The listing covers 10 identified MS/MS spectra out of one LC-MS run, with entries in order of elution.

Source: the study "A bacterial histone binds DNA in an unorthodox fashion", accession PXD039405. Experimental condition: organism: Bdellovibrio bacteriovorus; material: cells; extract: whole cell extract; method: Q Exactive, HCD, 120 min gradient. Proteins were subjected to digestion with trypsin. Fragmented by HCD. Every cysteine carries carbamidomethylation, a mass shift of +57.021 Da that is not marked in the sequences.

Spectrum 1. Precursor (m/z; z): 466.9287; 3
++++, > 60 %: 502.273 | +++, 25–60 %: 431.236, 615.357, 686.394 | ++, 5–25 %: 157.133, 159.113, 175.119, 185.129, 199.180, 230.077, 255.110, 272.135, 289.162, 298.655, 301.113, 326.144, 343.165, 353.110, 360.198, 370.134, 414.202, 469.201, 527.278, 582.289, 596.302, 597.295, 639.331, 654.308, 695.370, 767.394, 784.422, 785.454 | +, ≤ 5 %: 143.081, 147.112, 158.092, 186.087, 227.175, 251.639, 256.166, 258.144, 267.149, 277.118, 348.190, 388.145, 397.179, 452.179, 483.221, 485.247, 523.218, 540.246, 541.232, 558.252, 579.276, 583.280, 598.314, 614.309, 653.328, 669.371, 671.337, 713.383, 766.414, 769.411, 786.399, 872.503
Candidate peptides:
  IIDNASVAIAAANR | almost certain
Monoisotopic mass: 1397.7627 Da
Mass error: +1.1 ppm
Matched peaks: 143.081 = internal-AA, 157.133 = internal-AI-28, 158.092 = y1-17, 175.119 = y1, 185.129 = internal-AI, 186.087 = internal-NA, 199.180 = a2, 227.175 = b2, 230.077 = internal-DN, 251.639 = y5^2, 256.166 = internal-AIA, 258.144 = internal-ASV, 272.135 = y2-17, 289.162 = y2, 301.113 = internal-DNA, 360.198 = y3, 388.145 = internal-DNAS, 431.236 = y4, 485.247 = y5-17, 502.273 = y5, 527.278 = b5, 596.302 = b6-18, 614.309 = b6, 615.357 = y6, 669.371 = y7-17, 686.394 = y7, 695.370 = b7-18, 713.383 = b7, 766.414 = b8-18, 767.394 = b8-17, 784.422 = b8

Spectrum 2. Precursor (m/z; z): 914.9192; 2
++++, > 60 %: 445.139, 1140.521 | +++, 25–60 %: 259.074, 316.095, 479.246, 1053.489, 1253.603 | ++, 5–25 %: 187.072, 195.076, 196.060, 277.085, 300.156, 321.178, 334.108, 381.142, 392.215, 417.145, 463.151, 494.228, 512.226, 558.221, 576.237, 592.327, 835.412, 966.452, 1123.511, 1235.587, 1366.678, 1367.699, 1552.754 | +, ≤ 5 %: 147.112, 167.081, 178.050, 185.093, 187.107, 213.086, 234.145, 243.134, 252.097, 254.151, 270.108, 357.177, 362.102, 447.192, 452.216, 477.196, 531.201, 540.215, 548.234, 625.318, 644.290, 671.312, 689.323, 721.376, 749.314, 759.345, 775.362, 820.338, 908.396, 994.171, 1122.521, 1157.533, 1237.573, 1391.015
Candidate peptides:
  EM(ox)GELLSSMNEISASSK | almost certain
Monoisotopic mass: 1827.8230 Da
Mass error: +0.4 ppm
Matched peaks: 147.112 = y1, 187.072 = internal-GE, 213.086 = b2-64, 234.145 = y2, 243.134 = internal-EL, 259.074 = b2-18, 270.108 = b3-64, 277.085 = b2, 300.156 = internal-GEL, 316.095 = b3-18, 321.178 = y3, 334.108 = b3, 357.177 = internal-NEI, 392.215 = y4, 445.139 = b4-18, 447.192 = internal-M(ox)GEL, 463.151 = b4, 479.246 = y5, 558.221 = b5-18, 576.237 = b5, 592.327 = y6, 625.318 = b6-64, 671.312 = b6-18, 689.323 = b6, 721.376 = y7, 835.412 = y8, 966.452 = y9, 1053.489 = y10, 1122.521 = y11-18, 1123.511 = y11-17, 1140.521 = y11, 1235.587 = y12-18, 1253.603 = y12, 1366.678 = y13, 1552.754 = y15

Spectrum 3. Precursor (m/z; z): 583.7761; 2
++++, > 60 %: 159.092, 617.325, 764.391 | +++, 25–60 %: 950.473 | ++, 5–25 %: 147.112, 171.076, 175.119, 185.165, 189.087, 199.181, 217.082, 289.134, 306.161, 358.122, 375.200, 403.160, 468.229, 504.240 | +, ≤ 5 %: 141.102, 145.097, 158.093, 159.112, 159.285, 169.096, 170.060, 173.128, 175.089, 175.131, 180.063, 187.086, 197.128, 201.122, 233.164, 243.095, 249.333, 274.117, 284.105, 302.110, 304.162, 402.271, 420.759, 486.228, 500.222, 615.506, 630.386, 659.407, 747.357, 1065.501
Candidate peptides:
  TDWFLEAER | almost certain
Monoisotopic mass: 1165.5404 Da
Mass error: -2.3 ppm
Matched peaks: 158.093 = y1-17, 159.092 = imm. W, 175.119 = y1, 189.087 = a2, 217.082 = b2, 304.162 = y2, 375.200 = y3, 403.160 = b3, 486.228 = y4-18, 504.240 = y4, 617.325 = y5, 747.357 = y6-17, 764.391 = y6, 950.473 = y7, 1065.501 = y8

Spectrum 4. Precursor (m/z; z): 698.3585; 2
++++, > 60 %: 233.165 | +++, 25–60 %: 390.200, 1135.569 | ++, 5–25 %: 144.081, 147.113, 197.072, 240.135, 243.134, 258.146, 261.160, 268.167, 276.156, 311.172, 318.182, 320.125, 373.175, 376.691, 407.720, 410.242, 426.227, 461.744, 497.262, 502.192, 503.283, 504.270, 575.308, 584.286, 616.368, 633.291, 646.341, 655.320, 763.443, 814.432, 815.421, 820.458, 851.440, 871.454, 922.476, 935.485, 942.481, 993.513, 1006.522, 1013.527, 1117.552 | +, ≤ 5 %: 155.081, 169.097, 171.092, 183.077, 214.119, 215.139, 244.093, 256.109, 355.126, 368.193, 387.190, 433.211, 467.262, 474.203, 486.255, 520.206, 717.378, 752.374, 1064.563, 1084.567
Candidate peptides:
  FIEADGFLINEK | almost certain
Monoisotopic mass: 1394.7082 Da
Mass error: -4.1 ppm
Matched peaks: 147.113 = y1, 215.139 = internal-IE-28, 233.165 = a2, 243.134 = internal-IE, 244.093 = internal-NE, 258.146 = y2-18, 261.160 = b2, 276.156 = y2, 318.182 = internal-GFL, 320.125 = internal-DGF, 373.175 = y3-17, 390.200 = b3, 433.211 = internal-DGFL, 486.255 = y4-17, 503.283 = y4, 616.368 = y5, 633.291 = b6, 763.443 = y6, 820.458 = y7, 935.485 = y8, 1006.522 = b9, 1117.552 = y10-18, 1135.569 = y10

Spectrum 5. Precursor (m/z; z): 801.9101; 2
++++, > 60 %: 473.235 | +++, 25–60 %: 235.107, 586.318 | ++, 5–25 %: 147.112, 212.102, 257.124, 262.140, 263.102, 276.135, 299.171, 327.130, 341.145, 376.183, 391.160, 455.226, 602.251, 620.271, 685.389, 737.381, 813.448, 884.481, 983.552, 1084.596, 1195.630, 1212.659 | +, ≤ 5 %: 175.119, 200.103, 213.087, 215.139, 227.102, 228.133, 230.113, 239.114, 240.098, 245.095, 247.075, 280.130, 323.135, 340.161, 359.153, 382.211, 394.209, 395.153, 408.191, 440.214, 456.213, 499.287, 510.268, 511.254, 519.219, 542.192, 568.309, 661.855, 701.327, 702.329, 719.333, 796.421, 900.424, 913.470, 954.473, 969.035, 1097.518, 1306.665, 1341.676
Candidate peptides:
  DFQQTVAQVLPNDK | almost certain
Monoisotopic mass: 1601.8049 Da
Mass error: +0.4 ppm
Matched peaks: 147.112 = y1, 200.103 = internal-AQ, 212.102 = internal-PN, 228.133 = internal-QV, 230.113 = internal-QT, 235.107 = a2, 245.095 = b2-18, 257.124 = internal-QQ, 262.140 = y2, 263.102 = b2, 276.135 = internal-FQ, 299.171 = internal-VAQ, 327.130 = internal-PND, 359.153 = y3-17, 376.183 = y3, 391.160 = b3, 440.214 = internal-LPND, 455.226 = y4-18, 456.213 = y4-17, 473.235 = y4, 519.219 = b4, 568.309 = y5-18, 586.318 = y5, 602.251 = b5-18, 620.271 = b5, 661.855 = y12-18^2, 685.389 = y6, 701.327 = b6-18, 719.333 = b6, 796.421 = y7-17, 813.448 = y7, 884.481 = y8, 900.424 = b8-18, 983.552 = y9, 1084.596 = y10, 1195.630 = y11-17, 1212.659 = y11, 1341.676 = b12

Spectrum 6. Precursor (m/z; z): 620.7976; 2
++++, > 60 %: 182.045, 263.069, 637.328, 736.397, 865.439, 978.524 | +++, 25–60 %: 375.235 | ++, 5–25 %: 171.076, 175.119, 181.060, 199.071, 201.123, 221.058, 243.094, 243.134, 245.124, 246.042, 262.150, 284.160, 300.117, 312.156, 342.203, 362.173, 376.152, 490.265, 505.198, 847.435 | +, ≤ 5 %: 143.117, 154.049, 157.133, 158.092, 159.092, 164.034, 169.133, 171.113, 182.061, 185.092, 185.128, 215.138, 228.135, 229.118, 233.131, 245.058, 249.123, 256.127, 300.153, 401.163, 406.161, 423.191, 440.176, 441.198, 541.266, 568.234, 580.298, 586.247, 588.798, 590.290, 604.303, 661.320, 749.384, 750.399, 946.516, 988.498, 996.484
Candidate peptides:
  DM(ox)LEVFDISR | almost certain
Monoisotopic mass: 1239.5805 Da
Mass error: +0.1 ppm
Matched peaks: 158.092 = y1-17, 175.119 = y1, 199.071 = b2-64, 201.123 = internal-IS, 215.138 = internal-LE-28, 229.118 = internal-EV, 243.134 = internal-LE, 245.058 = b2-18, 245.124 = y2-17, 262.150 = y2, 263.069 = b2, 312.156 = b3-64, 342.203 = internal-LEV, 362.173 = internal-VFD, 375.235 = y3, 376.152 = b3, 441.198 = b4-64, 490.265 = y4, 505.198 = b4, 586.247 = b5-18, 588.798 = p-64^2, 637.328 = y5, 736.397 = y6, 847.435 = y7-18, 865.439 = y7, 978.524 = y8

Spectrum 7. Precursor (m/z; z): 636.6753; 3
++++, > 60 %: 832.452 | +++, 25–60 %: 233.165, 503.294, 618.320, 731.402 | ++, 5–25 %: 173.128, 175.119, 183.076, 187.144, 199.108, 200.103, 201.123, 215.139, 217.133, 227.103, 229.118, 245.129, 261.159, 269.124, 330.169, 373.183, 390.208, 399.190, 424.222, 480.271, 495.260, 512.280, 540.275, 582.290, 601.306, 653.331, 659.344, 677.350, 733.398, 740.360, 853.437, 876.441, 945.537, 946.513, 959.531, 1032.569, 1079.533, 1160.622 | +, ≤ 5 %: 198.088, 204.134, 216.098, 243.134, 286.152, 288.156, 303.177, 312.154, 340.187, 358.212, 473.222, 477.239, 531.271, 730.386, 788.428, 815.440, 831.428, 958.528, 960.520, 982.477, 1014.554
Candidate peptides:
  FLESSLAQSITLDISQR | almost certain
Monoisotopic mass: 1907.0000 Da
Mass error: +2.1 ppm
Matched peaks: 173.128 = internal-SL-28, 175.119 = y1, 187.144 = internal-IT-28, 198.088 = internal-QS-18, 200.103 = internal-AQ, 201.123 = internal-SL, 215.139 = internal-IT, 216.098 = internal-QS, 229.118 = internal-LD, 233.165 = a2, 243.134 = internal-LE, 261.159 = b2, 286.152 = y2-17, 288.156 = internal-SSL, 303.177 = y2, 373.183 = y3-17, 477.239 = b4, 503.294 = y4, 618.320 = y5, 659.344 = b6-18, 677.350 = b6, 731.402 = y6, 832.452 = y7, 876.441 = b8, 945.537 = y8, 1014.554 = y9-18, 1032.569 = y9, 1160.622 = y10

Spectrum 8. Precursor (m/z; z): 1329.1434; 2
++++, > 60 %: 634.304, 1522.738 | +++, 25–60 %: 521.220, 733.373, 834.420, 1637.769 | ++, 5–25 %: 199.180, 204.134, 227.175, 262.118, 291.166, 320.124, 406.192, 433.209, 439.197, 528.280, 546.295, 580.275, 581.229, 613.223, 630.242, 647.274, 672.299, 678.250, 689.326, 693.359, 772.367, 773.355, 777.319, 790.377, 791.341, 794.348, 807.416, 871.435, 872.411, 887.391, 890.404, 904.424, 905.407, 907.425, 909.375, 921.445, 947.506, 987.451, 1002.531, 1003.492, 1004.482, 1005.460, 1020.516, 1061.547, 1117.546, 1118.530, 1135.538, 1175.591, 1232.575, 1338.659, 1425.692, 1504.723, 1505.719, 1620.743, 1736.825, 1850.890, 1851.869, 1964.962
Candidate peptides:
  ILFGDFNNVDPSYNNLTVLDDSGK | almost certain
Monoisotopic mass: 2656.2657 Da
Mass error: +2.5 ppm
Matched peaks: 199.180 = a2, 204.134 = y2, 227.175 = b2, 262.118 = internal-FN, 291.166 = y3, 320.124 = internal-FGD, 406.192 = y4, 433.209 = internal-LFGD, 521.220 = y5, 528.280 = b5-18, 546.295 = b5, 634.304 = y6, 689.326 = internal-PSYNNL, 693.359 = b6, 733.373 = y7, 790.377 = b7-17, 834.420 = y8, 904.424 = b8-17, 921.445 = b8, 947.506 = y9, 1003.492 = b9-17, 1020.516 = b9, 1061.547 = y10, 1135.538 = b10, 1175.591 = y11, 1338.659 = y12, 1425.692 = y13, 1504.723 = y14-18, 1505.719 = y14-17, 1522.738 = y14, 1620.743 = y15-17, 1637.769 = y15, 1736.825 = y16, 1850.890 = y17

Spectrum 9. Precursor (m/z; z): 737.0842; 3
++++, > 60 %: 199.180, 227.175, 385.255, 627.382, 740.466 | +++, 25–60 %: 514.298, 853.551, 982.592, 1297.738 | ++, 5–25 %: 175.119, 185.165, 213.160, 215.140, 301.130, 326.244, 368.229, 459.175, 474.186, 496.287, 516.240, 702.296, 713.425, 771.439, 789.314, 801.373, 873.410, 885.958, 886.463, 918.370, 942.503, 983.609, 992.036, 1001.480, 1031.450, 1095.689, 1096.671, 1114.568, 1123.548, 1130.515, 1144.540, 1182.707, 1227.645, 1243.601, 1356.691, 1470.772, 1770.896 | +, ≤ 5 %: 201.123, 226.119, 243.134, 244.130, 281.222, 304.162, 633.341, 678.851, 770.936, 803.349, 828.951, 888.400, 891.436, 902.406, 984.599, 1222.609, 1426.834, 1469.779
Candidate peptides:
  ILVIDDDKDSLEILLEPLR | almost certain
Monoisotopic mass: 2208.2253 Da
Mass error: +2.5 ppm
Matched peaks: 175.119 = y1, 185.165 = internal-LV-28, 199.180 = a2, 201.123 = internal-SL, 213.160 = internal-LV, 215.140 = internal-LE-28, 227.175 = b2, 243.134 = internal-LE, 244.130 = internal-DK, 326.244 = b3, 368.229 = y3-17, 385.255 = y3, 459.175 = internal-IDDD, 474.186 = internal-DDDK, 496.287 = y4-18, 514.298 = y4, 627.382 = y5, 678.851 = b12^2, 713.425 = y12^2, 740.466 = y6, 770.936 = y13^2, 771.439 = y13^2 iso1, 853.551 = y7, 885.958 = y15^2, 886.463 = y15^2 iso1, 942.503 = y16^2, 982.592 = y8, 992.036 = y17^2, 1114.568 = b10, 1182.707 = y10, 1227.645 = b11, 1297.738 = y11, 1356.691 = b12, 1469.779 = b13, 1470.772 = b13 iso1

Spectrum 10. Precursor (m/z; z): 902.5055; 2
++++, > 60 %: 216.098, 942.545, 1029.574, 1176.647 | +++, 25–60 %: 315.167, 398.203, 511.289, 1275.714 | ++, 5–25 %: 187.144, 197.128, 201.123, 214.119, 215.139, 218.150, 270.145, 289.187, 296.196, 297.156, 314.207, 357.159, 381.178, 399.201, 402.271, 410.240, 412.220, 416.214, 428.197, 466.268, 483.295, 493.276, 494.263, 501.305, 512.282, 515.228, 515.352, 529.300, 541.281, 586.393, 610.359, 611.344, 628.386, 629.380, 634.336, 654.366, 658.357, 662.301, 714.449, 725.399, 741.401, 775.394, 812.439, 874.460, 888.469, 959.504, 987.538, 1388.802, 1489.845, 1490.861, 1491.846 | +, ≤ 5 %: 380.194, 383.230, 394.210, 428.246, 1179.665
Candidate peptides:
  TNVTLVFSPMQALLAAK | almost certain
Monoisotopic mass: 1802.9964 Da
Mass error: +0.0 ppm
Matched peaks: 187.144 = internal-TL-28, 197.128 = internal-TL-18, 201.123 = y2-17, 214.119 = internal-NV, 215.139 = internal-TL, 216.098 = b2, 218.150 = y2, 289.187 = y3, 296.196 = internal-VTL-18, 297.156 = b3-18, 314.207 = internal-VTL, 315.167 = b3, 357.159 = internal-PMQ, 398.203 = b4-18, 402.271 = y4, 416.214 = b4, 428.197 = internal-PMQA, 501.305 = a5, 511.289 = b5-18, 515.352 = y5, 529.300 = b5, 541.281 = internal-PMQAL, 586.393 = y6, 610.359 = b6-18, 611.344 = b6-17, 654.366 = internal-PMQALL, 714.449 = y7, 942.545 = y9, 1029.574 = y10, 1176.647 = y11, 1275.714 = y12, 1388.802 = y13, 1489.845 = y14